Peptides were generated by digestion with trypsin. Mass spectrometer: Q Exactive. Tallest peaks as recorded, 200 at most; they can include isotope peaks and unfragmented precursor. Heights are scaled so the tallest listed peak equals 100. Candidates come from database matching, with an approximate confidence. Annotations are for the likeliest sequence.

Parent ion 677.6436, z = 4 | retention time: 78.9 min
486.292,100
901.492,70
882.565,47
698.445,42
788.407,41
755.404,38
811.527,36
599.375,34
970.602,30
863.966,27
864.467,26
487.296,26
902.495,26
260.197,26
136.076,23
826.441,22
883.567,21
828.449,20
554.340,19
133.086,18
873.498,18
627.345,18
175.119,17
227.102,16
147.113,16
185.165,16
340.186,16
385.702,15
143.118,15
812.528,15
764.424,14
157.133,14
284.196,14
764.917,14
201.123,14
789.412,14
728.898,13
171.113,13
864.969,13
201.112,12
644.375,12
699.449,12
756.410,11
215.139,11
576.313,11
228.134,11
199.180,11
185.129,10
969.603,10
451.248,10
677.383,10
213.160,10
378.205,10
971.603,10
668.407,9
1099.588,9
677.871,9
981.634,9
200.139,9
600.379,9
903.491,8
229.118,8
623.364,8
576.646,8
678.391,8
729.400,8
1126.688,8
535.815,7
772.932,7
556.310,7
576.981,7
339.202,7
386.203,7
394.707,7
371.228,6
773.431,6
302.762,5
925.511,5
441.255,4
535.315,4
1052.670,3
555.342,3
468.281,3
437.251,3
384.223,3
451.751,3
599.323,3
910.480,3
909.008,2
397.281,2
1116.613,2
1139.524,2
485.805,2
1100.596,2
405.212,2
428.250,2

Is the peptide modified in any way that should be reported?
The answer is yes: oxidation on M8.

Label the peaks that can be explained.
147.11 y(1), 260.20 y(2), 486.29 y(4), 599.38 y(5), 698.45 y(6), 811.53 y(7), 882.57 y(8), 981.63 y(9), 1052.67 y(10), 441.26 b(5), 554.34 b(6), 788.41 b(8), 394.71 b(8) 2+, 901.49 b(9), 451.25 b(9) 2+, 1099.59 b(11), 728.90 b(15) 2+, 764.42 b(16) 2+, 828.45 b(17) 2+, 863.97 b(18) 2+, 576.31 b(18) 3+, 371.23 y(3)-H2O, 468.28 y(4)-H2O, 623.36 b(7)-H2O, 385.70 b(8)-H2O 2+, 873.50 a(9), 143.12 int. AV-CO, 157.13 int. AL-CO, 171.11 int. AV, 185.13 int. AL, 185.17 int. LV-CO, 201.12 int. LS, 213.16 int. LV, 227.10 int. PE, 284.20 int. VAL, 340.19 int. IPE, 397.28 int. ALVI, 428.25 int. PTKT, 556.31 int. PTKTGA, 386.20 b(8)-H2O 2+ isotope, 451.75 b(9) 2+ isotope, 487.30 y(4) isotope, 555.34 b(6) isotope, 576.65 b(18) 3+ isotope, 576.98 b(18) 3+ 2nd isotope, 600.38 y(5) isotope, 699.45 y(6) isotope, 729.40 b(15) 2+ isotope, 789.41 b(8) isotope, 812.53 y(7) isotope, 864.47 b(18) 2+ isotope, 864.97 b(18) 2+ 2nd isotope, 883.57 y(8) isotope, 902.50 b(9) isotope, 903.49 b(9) 2nd isotope, 1100.60 b(11) isotope

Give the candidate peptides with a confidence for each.
ARAAALSM(+15.99)IPTKTGAAQAVALVIPELK
Conf.: very high

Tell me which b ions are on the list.
b5, b6, b8, b9, b11, b15, b16, b17 and b18.

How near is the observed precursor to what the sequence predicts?
Since the calculated m/z is 677.6439, the error works out to -0.5 ppm.

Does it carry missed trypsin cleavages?
2 missed, following R2 and K12.

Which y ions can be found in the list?
y1, y2, y4, y5, y6, y7, y8, y9 and y10.